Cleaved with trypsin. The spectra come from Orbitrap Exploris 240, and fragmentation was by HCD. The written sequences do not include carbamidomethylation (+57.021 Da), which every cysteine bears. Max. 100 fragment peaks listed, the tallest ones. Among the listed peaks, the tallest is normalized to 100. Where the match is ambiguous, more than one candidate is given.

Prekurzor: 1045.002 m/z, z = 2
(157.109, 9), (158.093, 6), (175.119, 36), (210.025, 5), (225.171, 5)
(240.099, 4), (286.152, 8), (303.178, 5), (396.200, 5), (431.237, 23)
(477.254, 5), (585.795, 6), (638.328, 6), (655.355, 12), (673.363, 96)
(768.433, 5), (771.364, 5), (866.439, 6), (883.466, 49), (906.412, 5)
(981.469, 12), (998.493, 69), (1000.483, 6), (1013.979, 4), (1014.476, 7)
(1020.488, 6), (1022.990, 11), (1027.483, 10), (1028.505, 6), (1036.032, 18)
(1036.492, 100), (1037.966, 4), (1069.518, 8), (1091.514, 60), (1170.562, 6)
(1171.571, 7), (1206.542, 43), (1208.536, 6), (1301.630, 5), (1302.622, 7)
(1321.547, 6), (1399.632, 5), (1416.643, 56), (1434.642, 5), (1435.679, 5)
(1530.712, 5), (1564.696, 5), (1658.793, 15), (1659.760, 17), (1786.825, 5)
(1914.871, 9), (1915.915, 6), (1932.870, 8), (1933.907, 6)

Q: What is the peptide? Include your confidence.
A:
  RLQQELDDATMDLEQQR (confidence 99%)

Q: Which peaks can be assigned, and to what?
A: p-NH3 2+ at 1036.492, y5 at 673.363, b8 at 998.493, y9 at 1091.514, b12 at 1416.643, b7 at 883.466, y10 at 1206.542, y1 at 175.119, y3 at 431.237, b14 at 1658.793, b5 at 655.355, b8-NH3 at 981.469, b16 at 1914.871, y1-H2O at 157.109, y2-NH3 at 286.152, y16 at 1932.870, b9 at 1069.518, b10 M+1 at 1171.571, b11 M+1 at 1302.622, y1-NH3 at 158.093, y8 at 1020.488, y11 at 1321.547, b7-NH3 at 866.439, b10 at 1170.562, b5-NH3 at 638.328, b10 2+ at 585.795, b11 at 1301.630, y6-NH3 at 771.364, y12 at 1434.642, b6 at 768.433, b15 at 1786.825, b12-NH3 at 1399.632, y2 at 303.178

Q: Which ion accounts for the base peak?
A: The annotation at m/z 1036.492 is p-NH3 2+, which stands for the whole peptide after loss of ammonia.